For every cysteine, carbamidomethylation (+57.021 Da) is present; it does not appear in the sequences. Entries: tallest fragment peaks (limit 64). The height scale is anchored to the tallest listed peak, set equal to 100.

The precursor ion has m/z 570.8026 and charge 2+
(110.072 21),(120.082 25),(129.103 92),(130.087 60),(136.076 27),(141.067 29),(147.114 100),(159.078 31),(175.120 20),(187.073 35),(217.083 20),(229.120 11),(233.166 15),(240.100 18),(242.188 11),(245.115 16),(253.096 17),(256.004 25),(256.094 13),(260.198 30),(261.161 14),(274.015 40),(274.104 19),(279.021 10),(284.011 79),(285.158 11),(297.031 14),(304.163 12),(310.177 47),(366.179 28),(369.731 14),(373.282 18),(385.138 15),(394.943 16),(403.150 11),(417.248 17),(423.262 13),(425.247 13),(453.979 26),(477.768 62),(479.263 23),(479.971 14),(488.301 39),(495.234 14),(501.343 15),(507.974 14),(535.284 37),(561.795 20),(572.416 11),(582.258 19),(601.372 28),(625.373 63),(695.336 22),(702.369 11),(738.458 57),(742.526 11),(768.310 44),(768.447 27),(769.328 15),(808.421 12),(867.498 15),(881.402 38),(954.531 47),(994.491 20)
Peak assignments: {"110.072": "H immonium", "129.103": "y1-H2O", "130.087": "y1-NH3", "147.114": "y1", "159.078": "a2", "187.073": "b2", "217.083": "int(SE)", "229.120": "int(DI)", "242.188": "y2-H2O", "253.096": "int(HD)", "256.094": "b3-H2O", "260.198": "y2", "274.104": "b3", "366.179": "int(LHD)", "369.731": "y6++", "373.282": "y3", "385.138": "b4-H2O", "403.150": "b4", "425.247": "y7-H2O++", "477.768": "y8++", "479.263": "int(LHDI)", "535.284": "y9++", "561.795": "prec-H2O++", "625.373": "y5", "738.458": "y6", "768.310": "b7", "867.498": "y7", "881.402": "b8", "954.531": "y8", "994.491": "b9"}
Potential peptides:
- ADSELHDIIK 99%
PTMs: none | Elemental formula: C49H81N13O18 | Calculated mass: 1139.5823 Da | Mass error: +7.4 ppm | Bonds covered: 8 of 9 | Protein: Probable methyltransferase-like protein 25 (METTL25, Q8N6Q8) | Position in protein: 365-374 | Observed mass: 1139.591 Da | Order not shown by the fragments: H6-D7

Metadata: The biological material was derived from Homo sapiens. The data were collected using HCD fragmentation.